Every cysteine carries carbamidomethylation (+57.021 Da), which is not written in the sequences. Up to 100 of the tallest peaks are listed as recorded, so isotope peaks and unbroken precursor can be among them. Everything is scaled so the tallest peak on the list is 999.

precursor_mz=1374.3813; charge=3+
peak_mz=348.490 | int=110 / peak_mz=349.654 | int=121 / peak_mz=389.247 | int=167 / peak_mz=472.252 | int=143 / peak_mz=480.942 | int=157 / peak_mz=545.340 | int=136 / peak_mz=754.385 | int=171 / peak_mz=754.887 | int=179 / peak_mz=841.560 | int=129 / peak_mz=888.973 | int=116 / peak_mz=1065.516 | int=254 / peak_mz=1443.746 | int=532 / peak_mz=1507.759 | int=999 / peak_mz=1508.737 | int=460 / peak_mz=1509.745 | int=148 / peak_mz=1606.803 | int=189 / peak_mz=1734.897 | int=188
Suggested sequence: VLYAATM[Oxidation]LADPGILEPIFNVEIQVPEQAM[Oxidation]GGIYGVLTR
Chance of being right: 60%
Precursor neutral mass: 4120.122 Da
Assignments:
- 1507.759: y14
- 1065.516: b10
- 1606.803: y15
- 1734.897: y16
- 754.887: y14(2+) 13C
- 754.385: y14(2+)
- 389.247: y3
- 472.252: internal-PIFN
- 545.340: y5

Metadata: Sample: Aspergillus brasiliensis CBS 101740. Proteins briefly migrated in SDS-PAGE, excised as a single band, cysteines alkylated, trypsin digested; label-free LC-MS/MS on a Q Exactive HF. Conditions of this sample: strain: CBS 101740; material: conidia; treatment: untreated control; dose: 0 J/cm2. Proteins were subjected to digestion with trypsin. Spectra were acquired on Q Exactive HF.